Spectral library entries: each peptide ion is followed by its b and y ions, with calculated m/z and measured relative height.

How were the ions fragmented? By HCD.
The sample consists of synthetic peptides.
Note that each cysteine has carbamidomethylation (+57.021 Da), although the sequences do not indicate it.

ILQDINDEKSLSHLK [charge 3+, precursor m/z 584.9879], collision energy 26
147.113 | 1 "y1"
227.175 | 21 "b2"
260.197 | 1 "y2"
355.234 | 3 "b3"
397.256 | 1 "y3"
406.753 | 1 "y7(2+)"
470.261 | 1 "b4"
471.274 | 4 "y8(2+)"
484.288 | 2 "y4"
528.788 | 1 "y9(2+)"
585.809 | 5 "y10(2+)"
597.372 | 1 "y5"
642.351 | 9 "y11(2+)"
684.404 | 3 "y6"
699.865 | 30 "y12(2+)"
747.383 | 2 "b13(2+)"
763.894 | 100 "y13(2+)"
803.925 | 1 "b14(2+)"
812.415 | 1 "b7"
820.436 | 39 "y14(2+)"
941.541 | 2 "y8"
1056.568 | 1 "y9"
1170.611 | 1 "y10"

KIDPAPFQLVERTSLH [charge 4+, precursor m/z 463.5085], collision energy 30
156.077 | 84 "y1"
242.186 | 2 "b2"
263.155 | 3 "b5(2+)"
269.161 | 7 "y2"
311.682 | 6 "b6(2+)"
356.193 | 2 "y3"
357.213 | 39 "b3"
371.696 | 3 "y6(2+)"
421.230 | 16 "y7(2+)"
442.910 | 100 "y11(3+)"
454.266 | 62 "b4"
457.241 | 3 "y4"
477.772 | 43 "y8(2+)"
505.787 | 2 "b9(2+)"
525.303 | 86 "b5"
541.801 | 42 "y9(2+)"
613.342 | 6 "y5"
615.336 | 40 "y10(2+)"
663.862 | 83 "y11(2+)"
742.384 | 10 "y6"
769.424 | 7 "b7"
841.453 | 16 "y7"
954.537 | 10 "y8"
1082.595 | 5 "y9"

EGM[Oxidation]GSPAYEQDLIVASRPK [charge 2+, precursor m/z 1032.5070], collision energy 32
187.071 | 5 "b2"
244.166 | 17 "y2"
334.107 | 10 "b3"
400.267 | 8 "y3"
478.160 | 12 "b5"
487.299 | 37 "y4"
558.336 | 84 "y5"
646.250 | 9 "b7"
657.404 | 93 "y6"
709.886 | 8 "y12(2+)"
770.488 | 45 "y7"
793.930 | 81 "y14(2+)"
809.313 | 5 "b8"
837.446 | 11 "y15(2+)"
865.957 | 7 "y16(2+)"
883.572 | 47 "y8"
938.356 | 4 "b9"
959.454 | 3 "b18(2+)"
967.986 | 3 "y18(2+)"
998.599 | 38 "y9"
1126.658 | 47 "y10"
1181.442 | 3 "b11"
1255.700 | 62 "y11"
1294.526 | 3 "b12"
1418.764 | 54 "y12"
1489.801 | 17 "y13"
1586.854 | 100 "y14"
1673.886 | 3 "y15"
1730.907 | 8 "y16"

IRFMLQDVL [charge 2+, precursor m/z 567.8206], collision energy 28
132.102 | 14 "y1"
231.170 | 5 "y2"
270.192 | 5 "b2"
331.196 | 2 "b5(2+)"
346.197 | 1 "y3"
395.226 | 7 "b6(2+)"
417.261 | 1 "b3"
452.739 | 23 "b7(2+)"
474.256 | 1 "y4"
502.273 | 1 "b8(2+)"
548.301 | 11 "b4"
661.385 | 20 "b5"
789.444 | 16 "b6"
904.471 | 100 "b7"
1003.539 | 20 "b8"

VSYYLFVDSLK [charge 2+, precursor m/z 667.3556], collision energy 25
147.113 | 4 "y1"
187.108 | 37 "b2"
260.197 | 2 "y2"
347.229 | 9 "y3"
350.171 | 19 "b3"
411.242 | 1 "y7(2+)"
462.256 | 17 "y4"
492.774 | 2 "y8(2+)"
513.234 | 12 "b4"
561.324 | 24 "y5"
574.305 | 20 "y9(2+)"
617.821 | 2 "y10(2+)"
626.318 | 7 "b5"
708.393 | 98 "y6"
773.387 | 4 "b6"
821.477 | 100 "y7"
872.455 | 1 "b7"
984.540 | 77 "y8"
987.482 | 1 "b8"
1147.603 | 57 "y9"
1234.635 | 35 "y10"

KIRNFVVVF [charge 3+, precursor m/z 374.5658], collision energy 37
166.086 | 100 "y1"
330.203 | 21 "b5(2+)"
379.737 | 14 "b6(2+)"
398.287 | 5 "b3"
512.330 | 5 "b4"
659.399 | 27 "b5"
758.467 | 52 "b6"
857.536 | 10 "b7"

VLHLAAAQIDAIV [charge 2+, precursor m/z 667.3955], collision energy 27
118.086 | 2 "y1"
213.160 | 1 "b2"
231.170 | 23 "y2"
302.207 | 1 "y3"
338.711 | 1 "b7(2+)"
350.219 | 3 "b3"
402.740 | 27 "b8(2+)"
417.234 | 1 "y4"
459.282 | 15 "b9(2+)"
463.303 | 4 "b4"
516.795 | 100 "b10(2+)"
530.318 | 2 "y5"
534.340 | 7 "b5"
552.314 | 44 "b11(2+)"
605.377 | 10 "b6"
608.856 | 3 "b12(2+)"
658.377 | 1 "y6"
676.414 | 13 "b7"
804.473 | 30 "b8"
917.557 | 9 "b9"
1032.584 | 14 "b10"
1103.621 | 52 "b11"
1216.705 | 2 "b12"